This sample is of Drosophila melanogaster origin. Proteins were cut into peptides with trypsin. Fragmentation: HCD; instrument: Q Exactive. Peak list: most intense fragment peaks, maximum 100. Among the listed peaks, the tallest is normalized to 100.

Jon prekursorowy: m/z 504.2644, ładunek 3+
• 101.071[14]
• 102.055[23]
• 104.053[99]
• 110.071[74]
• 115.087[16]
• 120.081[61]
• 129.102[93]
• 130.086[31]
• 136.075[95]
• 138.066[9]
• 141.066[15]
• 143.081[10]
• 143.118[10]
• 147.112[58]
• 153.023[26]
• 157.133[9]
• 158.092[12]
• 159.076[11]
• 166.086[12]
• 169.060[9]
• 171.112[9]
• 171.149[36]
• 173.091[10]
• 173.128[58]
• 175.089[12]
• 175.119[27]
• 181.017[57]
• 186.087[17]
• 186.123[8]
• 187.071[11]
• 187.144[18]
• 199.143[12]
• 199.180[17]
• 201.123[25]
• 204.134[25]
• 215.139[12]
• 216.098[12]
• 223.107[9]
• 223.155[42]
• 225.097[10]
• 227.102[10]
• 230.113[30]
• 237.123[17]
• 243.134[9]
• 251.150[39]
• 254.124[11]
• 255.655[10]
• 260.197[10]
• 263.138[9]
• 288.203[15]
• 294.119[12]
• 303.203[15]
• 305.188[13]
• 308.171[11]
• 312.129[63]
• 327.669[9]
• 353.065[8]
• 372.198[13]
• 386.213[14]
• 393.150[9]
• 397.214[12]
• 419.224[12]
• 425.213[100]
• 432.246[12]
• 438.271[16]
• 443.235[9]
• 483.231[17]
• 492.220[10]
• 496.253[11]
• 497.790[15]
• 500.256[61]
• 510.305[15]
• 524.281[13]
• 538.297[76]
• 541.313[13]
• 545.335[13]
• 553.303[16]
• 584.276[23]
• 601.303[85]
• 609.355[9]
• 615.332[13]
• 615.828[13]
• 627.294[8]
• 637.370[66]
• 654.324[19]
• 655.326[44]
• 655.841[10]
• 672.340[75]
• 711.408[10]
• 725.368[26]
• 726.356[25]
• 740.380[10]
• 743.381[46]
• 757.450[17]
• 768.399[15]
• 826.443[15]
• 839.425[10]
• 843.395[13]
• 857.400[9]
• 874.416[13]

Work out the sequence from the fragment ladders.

The precursor sits at m/z 504.2644 with charge 3+, so the neutral mass is 1509.771 Da.

y series, read from the C-terminus, starting from water plus a proton (19.018):
y2 230.113: +211.095 = tentatively N + P, order unknown
y3 386.213: +156.100 = R
y4 500.256: +114.043 = N
y5 601.303: +101.047 = T
y6 672.340: +71.037 = A
y7 743.381: +71.041 = A
y8 874.416: +131.035 = M
Gap between the last y ion and the whole peptide (MH+): 636.36 = a stretch of undetermined residues

b ladder as read from the N-terminus, with a proton (1.007) as the base:
b? 312.129: +311.122 = a stretch of undetermined residues
b? 425.213: +113.084 = L/I
b? 538.297: +113.084 = L/I
b? 637.370: +99.073 = V
b? 768.399: +131.029 = M

What the steps support is <311.122>LLVMAATNR<211.095>; they leave the rest open. Any L could be I.

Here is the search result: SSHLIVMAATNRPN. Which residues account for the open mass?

SSH weighs 311.123, for the gap of 311.122.
PN weighs 211.096, for the gap of 211.095.
Peptide mass: 1509.772 Da (calculated).

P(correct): 99%
Peaks accounted for:
m/z 104.053: imm. M
m/z 110.071: imm. H
m/z 115.087: int. AA-28
m/z 143.081: int. AA
m/z 173.091: int. AT
m/z 216.098: int. TN
m/z 223.155: int. HL-28
m/z 225.097: int. SH
m/z 230.113: y2
m/z 251.150: int. HL
m/z 294.119: b3-18
m/z 312.129: b3
m/z 327.669: y6-18^2
m/z 372.198: int. TNR
m/z 386.213: y3
m/z 425.213: b4
m/z 443.235: int. ATNR
m/z 483.231: y4-17
m/z 500.256: y4
m/z 510.305: a5
m/z 538.297: b5
m/z 584.276: y5-17
m/z 601.303: y5
m/z 637.370: b6
m/z 654.324: y6-18
m/z 672.340: y6
m/z 725.368: y7-18
m/z 726.356: y7-17
m/z 743.381: y7
m/z 768.399: b7
m/z 874.416: y8